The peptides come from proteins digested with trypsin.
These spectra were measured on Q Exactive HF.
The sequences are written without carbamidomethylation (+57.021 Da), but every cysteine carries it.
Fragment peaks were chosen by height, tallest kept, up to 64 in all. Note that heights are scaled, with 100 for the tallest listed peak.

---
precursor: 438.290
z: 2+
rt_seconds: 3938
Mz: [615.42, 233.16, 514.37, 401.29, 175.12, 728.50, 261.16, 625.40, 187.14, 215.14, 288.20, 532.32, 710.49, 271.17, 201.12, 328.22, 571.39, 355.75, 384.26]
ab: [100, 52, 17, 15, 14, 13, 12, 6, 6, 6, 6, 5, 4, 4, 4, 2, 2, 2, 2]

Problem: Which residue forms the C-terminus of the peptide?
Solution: R, that is, arginine.

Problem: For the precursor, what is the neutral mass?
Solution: That works out to 874.565 Da: (m/z − 1.00728) × 2.

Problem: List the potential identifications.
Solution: FLTLLLR (firm)

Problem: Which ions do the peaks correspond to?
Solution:
175.12: y(1)
187.14: internal LT-CO
215.14: internal LT
233.16: a(2)
261.16: b(2)
271.17: y(2)-NH3
288.20: y(2)
328.22: internal LTL
355.75: y(6)-H2O++
384.26: y(3)-NH3
401.29: y(3)
514.37: y(4)
615.42: y(5)
710.49: y(6)-H2O
728.50: y(6)

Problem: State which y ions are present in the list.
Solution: y1, y2, y3, y4, y5 and y6.

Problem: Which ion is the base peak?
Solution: mz=615.42; ion=y(5); description=the last 5 residues (TLLLR), charge 1+

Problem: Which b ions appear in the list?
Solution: b2.

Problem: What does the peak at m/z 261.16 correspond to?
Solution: m/z 261.16 = b(2); the first 2 residues (FL), charge 1+.